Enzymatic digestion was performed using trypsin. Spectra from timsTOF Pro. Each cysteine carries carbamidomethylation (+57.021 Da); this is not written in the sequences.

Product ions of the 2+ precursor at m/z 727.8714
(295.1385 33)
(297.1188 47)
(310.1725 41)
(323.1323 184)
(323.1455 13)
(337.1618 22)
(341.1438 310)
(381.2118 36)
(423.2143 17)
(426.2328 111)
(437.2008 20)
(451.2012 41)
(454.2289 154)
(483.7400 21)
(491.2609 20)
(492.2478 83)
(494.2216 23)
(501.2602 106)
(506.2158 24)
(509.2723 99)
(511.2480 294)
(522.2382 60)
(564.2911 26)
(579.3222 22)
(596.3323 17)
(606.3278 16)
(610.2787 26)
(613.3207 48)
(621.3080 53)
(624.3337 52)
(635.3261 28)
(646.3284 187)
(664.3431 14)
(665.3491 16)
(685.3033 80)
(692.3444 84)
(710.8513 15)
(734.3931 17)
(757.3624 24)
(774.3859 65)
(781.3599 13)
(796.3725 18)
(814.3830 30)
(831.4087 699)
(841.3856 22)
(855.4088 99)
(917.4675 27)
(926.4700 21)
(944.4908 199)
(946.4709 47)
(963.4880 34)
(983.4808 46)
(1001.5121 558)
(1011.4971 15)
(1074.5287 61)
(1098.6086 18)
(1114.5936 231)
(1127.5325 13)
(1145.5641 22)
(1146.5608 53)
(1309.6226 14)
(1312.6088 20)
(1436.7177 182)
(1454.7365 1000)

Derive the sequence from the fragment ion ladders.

For the precursor at m/z 727.8714 in charge state 2+, the neutral mass is 1453.728 Da.

y ions: C-terminus first, starting mass water plus a proton (19.018):
y2 310.1725: +291.1547 = possibly K + Y
y3 381.2118: +71.0393 = A
y4 509.2723: +128.0605 = Q
y5 646.3284: +137.0561 = H
y6 774.3859: +128.0575 = Q
y7 831.4087: +57.0228 = G
y8 944.4908: +113.0821 = L/I
y9 1001.5121: +57.0213 = G
y10 1114.5936: +113.0815 = L/I
From the last y ion to the intact peptide (MH+): 340.14 = an unassigned stretch

b series, reading in from the N-terminus, initial value a proton (1.007):
b ion 341.1438: +340.1365 = an unassigned stretch
b ion 454.2289: +113.0851 = L/I
b ion 511.2480: +57.0191 = G
b ion 624.3337: +113.0857 = L/I
b ion 946.4709: +322.1372 = an unassigned stretch
b ion 1074.5287: +128.0578 = Q
b ion 1145.5641: +71.0354 = A
Subtracting water and the last b ion from MH+: 291.16 = possibly K + Y

Sequence with mass gaps: {340.1365}LGLGQHQA{291.1547}. L = Leu or Ile.

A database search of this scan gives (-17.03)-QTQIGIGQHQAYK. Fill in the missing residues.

340.1365: (-17.03)-QTQ, 340.138 by calculation
291.1547: YK, 291.158 by calculation
The whole peptide comes to 1453.731 Da, against 1453.728 measured.

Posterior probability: 99%
Fragment annotation: 310.17 -> y2 | 323.13 -> b3-H2O | 323.15 -> int(GQH) | 337.16 -> int(HQA) | 341.14 -> b3 | 381.21 -> y3 | 426.23 -> a4 | 437.20 -> b4-NH3 | 451.20 -> int(GQHQ) | 454.23 -> b4 | 491.26 -> y4-H2O | 492.25 -> y4-NH3 | 494.22 -> b5-NH3 | 501.26 -> y9(2+) | 509.27 -> y4 | 511.25 -> b5 | 606.33 -> b6-H2O | 613.32 -> y11-NH3(2+) | 624.33 -> b6 | 646.33 -> y5 | 757.36 -> y6-NH3 | 774.39 -> y6 | 814.38 -> y7-NH3 | 831.41 -> y7 | 944.49 -> y8 | 946.47 -> b9 | 1001.51 -> y9 | 1074.53 -> b10 | 1114.59 -> y10 | 1145.56 -> b11 | 1454.74 -> precursor